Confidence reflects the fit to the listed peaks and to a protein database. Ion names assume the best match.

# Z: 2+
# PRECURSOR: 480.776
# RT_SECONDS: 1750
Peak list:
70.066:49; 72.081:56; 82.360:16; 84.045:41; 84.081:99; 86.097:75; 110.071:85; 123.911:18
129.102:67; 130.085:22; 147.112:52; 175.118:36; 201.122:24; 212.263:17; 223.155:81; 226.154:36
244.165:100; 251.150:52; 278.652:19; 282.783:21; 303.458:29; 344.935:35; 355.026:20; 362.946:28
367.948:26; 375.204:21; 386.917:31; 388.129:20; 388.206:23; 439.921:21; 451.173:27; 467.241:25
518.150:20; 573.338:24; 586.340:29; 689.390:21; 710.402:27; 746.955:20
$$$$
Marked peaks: y1 +K (147.112) | y2 +P (244.165) | y3 +M (375.204) | y5 +VV (573.338) | y6 +H (710.402) | b2 +HI (251.150) | b3 +H (388.206) | b5 +VV (586.340) | y1-H2O (129.102) | y1-NH3 (130.085) | y2-H2O (226.154) | a2 (223.155) | internal-HVVM (467.241) | immonium P (70.066) | immonium V (72.081) | immonium K-NH3 (84.081) | immonium L/I (86.097) | immonium H (110.071)
Candidate: HIHVVMPK 99%
Formula: C44H73N13O9S
Explained intensity: 65%
Bonds covered: 5 of 7
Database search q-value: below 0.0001
Protein: Lipid kinase (BATR1942_00895, A0ABM5LTP7)

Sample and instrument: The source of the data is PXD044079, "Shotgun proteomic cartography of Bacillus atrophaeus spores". Species sampled: Bacillus atrophaeus ATCC 9372. Conditions of this sample: strain: ATCC 9372; material: spores; extract: SDS-PAGE single band, trypsin digest. The digesting enzyme was trypsin. Note that the instrument was Q Exactive HF.